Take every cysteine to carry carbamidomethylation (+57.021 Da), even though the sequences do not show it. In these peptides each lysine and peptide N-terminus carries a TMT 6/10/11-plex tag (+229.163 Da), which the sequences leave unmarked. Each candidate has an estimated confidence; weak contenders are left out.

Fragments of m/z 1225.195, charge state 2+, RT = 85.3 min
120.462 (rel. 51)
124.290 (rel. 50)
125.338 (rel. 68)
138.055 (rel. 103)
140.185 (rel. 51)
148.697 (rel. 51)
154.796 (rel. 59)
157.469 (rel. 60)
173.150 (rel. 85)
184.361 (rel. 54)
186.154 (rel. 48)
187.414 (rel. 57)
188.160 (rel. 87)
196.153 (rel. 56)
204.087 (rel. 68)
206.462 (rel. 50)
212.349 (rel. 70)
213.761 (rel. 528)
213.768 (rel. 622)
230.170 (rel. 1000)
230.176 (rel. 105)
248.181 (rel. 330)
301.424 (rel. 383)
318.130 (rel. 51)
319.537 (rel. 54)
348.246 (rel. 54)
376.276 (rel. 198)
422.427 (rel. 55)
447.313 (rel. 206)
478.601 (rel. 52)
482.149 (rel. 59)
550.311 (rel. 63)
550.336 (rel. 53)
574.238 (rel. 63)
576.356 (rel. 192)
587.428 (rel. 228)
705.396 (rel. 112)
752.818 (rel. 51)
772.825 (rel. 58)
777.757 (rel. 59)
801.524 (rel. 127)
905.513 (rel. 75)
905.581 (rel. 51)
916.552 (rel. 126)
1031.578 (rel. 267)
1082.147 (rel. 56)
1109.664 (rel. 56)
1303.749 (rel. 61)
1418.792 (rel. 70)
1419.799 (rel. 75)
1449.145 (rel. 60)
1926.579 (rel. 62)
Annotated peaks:
376.28  y1
447.31  y2
576.36  y3
705.40  y4
905.51  y6
1418.79  y11
587.43  b1
801.52  b3
916.55  b4
1031.58  b5
230.17  cleaved tag
1419.80  y11 isotope
Assignment: KVDDDLGTIESLEEAK (strong)
Calculated monoisotopic mass: 2448.3568 Da | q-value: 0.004 | Measured neutral mass: 2448.375 Da | Order taken from the database: V2-D3, L6-E10, S11-L12

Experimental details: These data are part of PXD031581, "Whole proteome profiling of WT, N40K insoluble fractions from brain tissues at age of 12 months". Material from Mus musculus was analysed. Conditions of this sample: run type: fraction series; material: hippocampus; time: 12 months of age; extract: RIPA-insoluble fraction (8 M urea, 2% SDS); tmt mix: wild type and N40K transgenic; fraction: 30. The proteins were cleaved with trypsin. The instrument was Q Exactive HF, and the fragmentation method was HCD.